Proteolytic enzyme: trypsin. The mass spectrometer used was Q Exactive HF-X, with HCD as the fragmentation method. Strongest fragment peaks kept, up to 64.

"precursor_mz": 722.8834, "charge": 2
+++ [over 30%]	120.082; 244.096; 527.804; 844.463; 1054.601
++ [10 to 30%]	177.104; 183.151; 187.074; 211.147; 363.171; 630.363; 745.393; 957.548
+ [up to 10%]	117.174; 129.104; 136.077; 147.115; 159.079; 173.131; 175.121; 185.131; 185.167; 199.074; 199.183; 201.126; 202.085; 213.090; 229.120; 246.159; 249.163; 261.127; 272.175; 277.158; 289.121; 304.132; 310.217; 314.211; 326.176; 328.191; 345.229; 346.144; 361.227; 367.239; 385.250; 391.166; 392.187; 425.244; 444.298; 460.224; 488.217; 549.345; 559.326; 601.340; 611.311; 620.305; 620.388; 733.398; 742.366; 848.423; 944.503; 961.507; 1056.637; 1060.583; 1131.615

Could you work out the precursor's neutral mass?
1443.752 Da, which is the difference m/z − 1.00728 multiplied by 2.

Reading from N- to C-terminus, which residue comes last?
Arginine (R)

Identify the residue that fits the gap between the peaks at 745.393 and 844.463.
It works out to 99.070, which fits valine (V) (residue mass 99.068).

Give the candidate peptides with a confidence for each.
DAGFPIVDADVVAR
ID confidence: 99%

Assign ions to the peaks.
y1	175.121
y2	246.159
y3	345.229
y4	444.298
y5	559.326
y6	630.363
y7	745.393
y8	844.463
y9	957.548
y10	1054.601
y10^2	527.804
y11^2	601.340
b2	187.074
b3	244.096
b4	391.166
b5	488.217
a2	159.079
a4	363.171
a5	460.224
PI-28 internal	183.151
PI internal	211.147
PIV internal	310.217
IVD internal	328.191
PIVD internal	425.244
PIVDAD internal	611.311
immonium F	120.082

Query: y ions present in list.
y1, y2, y3, y4, y5, y6, y7, y8, y9, y10 and y11.

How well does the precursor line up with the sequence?
+11.4 ppm, based on a calculated m/z of 722.8752.

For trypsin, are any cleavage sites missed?
No missed cleavages.